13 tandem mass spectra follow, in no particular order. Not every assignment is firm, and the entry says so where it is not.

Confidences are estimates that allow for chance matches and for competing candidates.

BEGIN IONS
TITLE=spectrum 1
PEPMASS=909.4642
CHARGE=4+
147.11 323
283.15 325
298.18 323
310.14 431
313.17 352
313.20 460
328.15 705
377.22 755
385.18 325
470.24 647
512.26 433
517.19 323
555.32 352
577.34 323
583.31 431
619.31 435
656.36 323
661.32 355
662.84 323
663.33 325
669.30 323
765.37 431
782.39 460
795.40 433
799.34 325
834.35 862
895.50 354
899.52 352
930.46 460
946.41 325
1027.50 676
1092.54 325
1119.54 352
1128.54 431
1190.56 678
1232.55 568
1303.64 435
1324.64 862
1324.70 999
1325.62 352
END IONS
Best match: QALPTEAAILTLAPHSSYFDAIPVTMTMSSIVMK
Confidence: 0.60
Peak labels: 298.18: int. PVT, 310.14: int. PTE-H2O, 328.15: int. PTE, 377.22: y3, 577.34: y5, 583.31: int. PTEAAI, 662.84: y12 2+, 765.37: b8-NH3, 782.39: b8, 795.40: y7, 895.50: b9, 1027.50: y9, 1128.54: y10

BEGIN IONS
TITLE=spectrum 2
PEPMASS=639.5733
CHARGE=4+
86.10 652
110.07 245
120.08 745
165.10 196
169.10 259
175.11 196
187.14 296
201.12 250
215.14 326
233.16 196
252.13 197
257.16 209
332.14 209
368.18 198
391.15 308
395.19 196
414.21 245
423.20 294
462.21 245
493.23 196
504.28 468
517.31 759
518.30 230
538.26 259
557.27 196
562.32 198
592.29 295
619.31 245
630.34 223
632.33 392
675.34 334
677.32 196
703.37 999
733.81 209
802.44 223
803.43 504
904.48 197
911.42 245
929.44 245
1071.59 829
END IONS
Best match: FQDAVLANSFFIMPATVADATAVR
Confidence: 0.90
Theoretical neutral mass: 2554.2890 Da | Protein match: E3 ubiquitin-protein ligase UBR4 (UBR4, Q5T4S7)
Peak labels: 86.10: Imm-L/I, 120.08: Imm-F, 169.10: int. PA, 201.12: int. TV, 257.16: y2-NH3, 462.21: b4, 517.31: y5, 632.33: y6, 703.37: y7, 802.44: y8, 929.44: b9-NH3, 1071.59: y11

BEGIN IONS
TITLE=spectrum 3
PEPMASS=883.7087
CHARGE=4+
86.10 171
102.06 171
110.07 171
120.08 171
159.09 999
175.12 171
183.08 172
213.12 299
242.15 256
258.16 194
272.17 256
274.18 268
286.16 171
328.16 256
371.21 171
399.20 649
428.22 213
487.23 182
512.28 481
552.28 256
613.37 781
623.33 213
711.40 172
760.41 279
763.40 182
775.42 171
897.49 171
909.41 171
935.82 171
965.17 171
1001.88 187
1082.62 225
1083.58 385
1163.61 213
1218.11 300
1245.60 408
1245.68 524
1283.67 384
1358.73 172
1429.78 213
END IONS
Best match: [+42.0106]-AVWIQAQQLQGEALHQMQALYGQHFPIEVR
Confidence: 0.90
Theoretical neutral mass: 3530.7881 Da | Protein match: Signal transducer and activator of transcription 5B (STAT5B, P51692)
Peak labels: 86.10: Imm-L/I, 102.06: Imm-E, 159.09: Imm-W, 175.12: y1, 213.12: b2, 286.16: int. VW, 371.21: a3, 399.20: b3, 428.22: int. LQGE, 512.28: b4, 613.37: y5, 623.33: y10 2+, 711.40: b6, 897.49: y7, 1218.11: y21-NH3 2+, 1245.60: b22-NH3 2+, 1358.73: y11, 1429.78: y12

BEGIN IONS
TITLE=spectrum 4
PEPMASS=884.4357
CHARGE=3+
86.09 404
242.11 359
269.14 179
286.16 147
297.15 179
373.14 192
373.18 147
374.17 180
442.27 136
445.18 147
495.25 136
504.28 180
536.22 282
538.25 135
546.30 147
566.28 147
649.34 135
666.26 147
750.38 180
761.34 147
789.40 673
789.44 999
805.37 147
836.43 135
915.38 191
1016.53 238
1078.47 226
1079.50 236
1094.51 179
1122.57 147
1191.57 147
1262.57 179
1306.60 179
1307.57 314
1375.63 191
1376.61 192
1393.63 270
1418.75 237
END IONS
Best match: [+42.0106]-AAGMYLEHYLDSIENLPFELQR
Confidence: 0.90
Theoretical neutral mass: 2650.2737 Da | Protein match: Inhibitor of growth protein 4 (ING4, Q9UNL4)
Peak labels: 286.16: y2-NH3, 536.22: b5, 789.44: y6, 1078.47: b9, 1191.57: b10, 1306.60: b11, 1393.63: b12

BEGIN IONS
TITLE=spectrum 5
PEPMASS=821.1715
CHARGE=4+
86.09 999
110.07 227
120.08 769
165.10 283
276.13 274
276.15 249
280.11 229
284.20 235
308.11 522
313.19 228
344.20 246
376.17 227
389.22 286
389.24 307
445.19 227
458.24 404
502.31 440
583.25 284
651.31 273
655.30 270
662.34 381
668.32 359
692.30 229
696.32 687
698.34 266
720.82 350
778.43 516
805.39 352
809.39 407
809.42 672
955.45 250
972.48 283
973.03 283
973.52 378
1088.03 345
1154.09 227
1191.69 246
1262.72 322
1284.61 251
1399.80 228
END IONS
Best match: FC[+57.0215]FAGLLIGQTEVDIMSHATQAIFEILEK
Confidence: 0.90
Theoretical neutral mass: 3280.6512 Da | Protein match: Bifunctional phosphoribosylaminoimidazole carboxylase/phosphoribosylaminoimidazole succinocarboxamide synthetase (PAICS, P22234)
Peak labels: 86.09: Imm-L/I, 120.08: Imm-F, 276.15: y2, 280.11: a2, 284.20: int. GLL, 308.11: b2, 313.19: int. QAI, 389.24: y3, 445.19: int. TEVD, 696.32: b6, 778.43: y6, 809.39: b7, 809.42: y14 2+, 1088.03: b20-NH3 2+, 1262.72: y11

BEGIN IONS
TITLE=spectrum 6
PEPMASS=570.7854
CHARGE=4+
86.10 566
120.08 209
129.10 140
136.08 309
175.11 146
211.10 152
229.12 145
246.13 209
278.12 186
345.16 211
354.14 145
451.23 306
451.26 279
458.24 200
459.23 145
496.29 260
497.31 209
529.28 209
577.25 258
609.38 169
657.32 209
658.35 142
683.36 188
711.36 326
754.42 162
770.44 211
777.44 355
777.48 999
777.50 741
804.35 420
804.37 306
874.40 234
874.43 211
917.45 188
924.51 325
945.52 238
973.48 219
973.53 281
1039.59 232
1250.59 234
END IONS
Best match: RFFPYYVYNIIGGLDEEGK
Confidence: 0.90
Theoretical neutral mass: 2279.1263 Da | Protein match: Proteasome subunit beta type-1 (PSMB1, P20618)
Peak labels: 86.10: Imm-L/I, 120.08: Imm-F, 129.10: y1-H2O, 136.08: Imm-Y, 459.23: y9 2+, 577.25: y5, 711.36: b5, 804.37: y8, 874.43: b6, 917.45: y9, 973.48: b7, 1250.59: b9

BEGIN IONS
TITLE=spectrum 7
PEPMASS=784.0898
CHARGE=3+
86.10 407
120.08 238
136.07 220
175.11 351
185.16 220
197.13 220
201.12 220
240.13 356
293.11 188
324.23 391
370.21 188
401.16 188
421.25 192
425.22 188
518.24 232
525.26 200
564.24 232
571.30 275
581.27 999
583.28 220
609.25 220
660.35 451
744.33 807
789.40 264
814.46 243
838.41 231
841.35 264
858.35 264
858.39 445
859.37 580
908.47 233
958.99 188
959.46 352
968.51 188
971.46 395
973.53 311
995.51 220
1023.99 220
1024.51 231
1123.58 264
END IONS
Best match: LSKIELLEATEKSIGPPEMHK
Confidence: 0.60
Peak labels: 86.10: Imm-L/I, 201.12: b2, 908.47: y8, 995.51: y9, 1123.58: y10

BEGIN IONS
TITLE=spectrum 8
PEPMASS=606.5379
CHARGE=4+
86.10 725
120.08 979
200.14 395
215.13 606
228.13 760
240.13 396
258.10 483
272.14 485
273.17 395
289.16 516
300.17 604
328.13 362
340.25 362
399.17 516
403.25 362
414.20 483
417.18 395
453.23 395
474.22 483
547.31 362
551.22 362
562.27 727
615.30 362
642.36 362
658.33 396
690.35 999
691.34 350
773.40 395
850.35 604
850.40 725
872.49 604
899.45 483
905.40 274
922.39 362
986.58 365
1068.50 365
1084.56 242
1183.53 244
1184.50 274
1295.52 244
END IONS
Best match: WLMINIQNVQDFAC[+57.0215]QC[+57.0215]LNR
Confidence: 0.90
Theoretical neutral mass: 2422.1344 Da | Protein match: UBX domain-containing protein 7 (UBXN7, O94888)
Peak labels: 86.10: Imm-L/I, 120.08: Imm-F, 272.14: y2-NH3, 289.16: y2, 300.17: b2, 417.18: y6-NH3 2+, 562.27: y4, 658.33: b5, 690.35: y5, 850.35: y6

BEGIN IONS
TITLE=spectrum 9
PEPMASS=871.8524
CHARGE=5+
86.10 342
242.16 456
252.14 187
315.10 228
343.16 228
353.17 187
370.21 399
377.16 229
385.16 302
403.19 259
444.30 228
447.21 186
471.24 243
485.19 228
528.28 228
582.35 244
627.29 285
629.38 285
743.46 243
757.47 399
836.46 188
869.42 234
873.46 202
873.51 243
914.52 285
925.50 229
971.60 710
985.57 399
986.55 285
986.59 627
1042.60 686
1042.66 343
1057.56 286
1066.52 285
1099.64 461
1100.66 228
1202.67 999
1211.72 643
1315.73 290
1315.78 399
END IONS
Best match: LQQVLQMESHIQSTSDRIQFNDLQSLLC[+57.0215]ATLQNVLRK
Confidence: 0.60
Peak labels: 86.10: Imm-L/I, 343.16: int. NDL, 370.21: b3, 757.47: y6, 971.60: y8, 1202.67: y10

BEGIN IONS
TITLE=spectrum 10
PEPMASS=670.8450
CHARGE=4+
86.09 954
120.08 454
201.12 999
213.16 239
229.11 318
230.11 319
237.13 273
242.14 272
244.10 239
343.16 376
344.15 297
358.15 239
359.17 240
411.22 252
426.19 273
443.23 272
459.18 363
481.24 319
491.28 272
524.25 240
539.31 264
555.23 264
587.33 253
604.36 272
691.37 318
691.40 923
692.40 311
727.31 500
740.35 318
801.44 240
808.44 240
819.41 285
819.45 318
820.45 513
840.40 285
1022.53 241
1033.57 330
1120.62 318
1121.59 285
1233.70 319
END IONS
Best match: DLSQMTSITQNDIISTLQSLNMVK
Confidence: 0.90
Theoretical neutral mass: 2679.3459 Da | Protein match: Histone acetyltransferase KAT8 (KAT8, Q9H7Z6)
Peak labels: 201.12: a2, 426.19: b4-H2O, 443.23: int. QSLN, 459.18: int. TQND, 587.33: y5-NH3, 604.36: y5, 691.37: y6, 801.44: y7-H2O, 819.45: y7, 1033.57: y9, 1120.62: y10, 1233.70: y11

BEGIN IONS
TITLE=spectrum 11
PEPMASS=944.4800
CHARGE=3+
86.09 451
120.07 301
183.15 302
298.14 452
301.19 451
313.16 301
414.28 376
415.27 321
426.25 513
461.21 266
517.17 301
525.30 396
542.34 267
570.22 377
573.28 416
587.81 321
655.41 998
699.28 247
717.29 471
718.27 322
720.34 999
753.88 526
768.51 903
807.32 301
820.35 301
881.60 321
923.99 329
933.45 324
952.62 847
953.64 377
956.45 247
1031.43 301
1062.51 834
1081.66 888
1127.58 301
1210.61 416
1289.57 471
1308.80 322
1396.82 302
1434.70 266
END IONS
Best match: LGLC[+57.0215]EFPDNDQFSNLEALLIQIGPK
Confidence: 0.90
Theoretical neutral mass: 2830.4211 Da | Protein match: DNA mismatch repair protein Msh2 (MSH2, P43246)
Peak labels: 301.19: y3, 414.28: y4, 525.30: y5-NH3, 542.34: y5, 570.22: int. PDNDQ, 573.28: b5, 655.41: y6, 717.29: int. PDNDQF, 720.34: b6, 768.51: y7, 881.60: y8, 952.62: y9, 1081.66: y10, 1289.57: b11, 1308.80: y12

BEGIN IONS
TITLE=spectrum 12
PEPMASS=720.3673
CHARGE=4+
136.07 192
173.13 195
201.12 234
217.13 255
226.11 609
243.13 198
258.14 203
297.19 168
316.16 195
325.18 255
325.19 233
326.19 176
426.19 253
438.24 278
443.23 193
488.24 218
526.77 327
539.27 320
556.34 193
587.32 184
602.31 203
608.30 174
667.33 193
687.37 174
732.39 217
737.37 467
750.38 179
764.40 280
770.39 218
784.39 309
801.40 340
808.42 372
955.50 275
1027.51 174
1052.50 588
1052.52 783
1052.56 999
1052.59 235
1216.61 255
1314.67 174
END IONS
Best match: TVLELMNPEAQLPQVYPFAADLYQK
Confidence: 0.99
Theoretical neutral mass: 2877.4623 Da | Protein match: Ras GTPase-activating-like protein IQGAP1 (IQGAP1, P46940)
Peak labels: 136.07: Imm-Y, 173.13: a2, 201.12: b2, 243.13: int. LE, 316.16: int. PFA, 426.19: int. PEAQ, 438.24: y3, 526.77: y9 2+, 556.34: b5, 608.30: y10 2+, 687.37: b6, 737.37: y6, 770.39: y13 2+, 784.39: b7-NH3, 801.40: b7, 808.42: y7, 955.50: y8, 1027.51: b9, 1052.52: y9, 1314.67: y11

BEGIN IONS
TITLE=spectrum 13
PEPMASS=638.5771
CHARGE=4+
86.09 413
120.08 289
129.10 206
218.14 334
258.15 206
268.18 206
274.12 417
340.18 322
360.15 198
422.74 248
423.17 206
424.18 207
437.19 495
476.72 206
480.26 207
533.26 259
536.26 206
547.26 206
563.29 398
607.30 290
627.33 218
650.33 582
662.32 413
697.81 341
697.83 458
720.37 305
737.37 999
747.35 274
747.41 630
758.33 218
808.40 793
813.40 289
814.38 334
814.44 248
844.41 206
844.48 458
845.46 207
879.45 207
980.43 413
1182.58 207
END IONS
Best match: GDLSGHFEHLMVALVTPPAVFDAK
Confidence: 0.90
Theoretical neutral mass: 2550.2941 Da | Protein match: Annexin A3 (ANXA3, P12429)
Peak labels: 86.09: Imm-L/I, 129.10: y1-H2O, 422.74: y8 2+, 480.26: y4, 547.26: b10 2+, 662.32: b12 2+, 697.83: b13 2+, 747.41: y7, 844.48: y8, 980.43: b9

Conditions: Organism of origin: Homo sapiens. Shotgun proteome profiling of a human induced pluripotent stem cell line using a long monolithic silica C18 column without prefractionation. Replicate injections were measured to build a protein database; no experimental comparison is designed. The protease used was trypsin. MS instrument: TripleTOF 5600.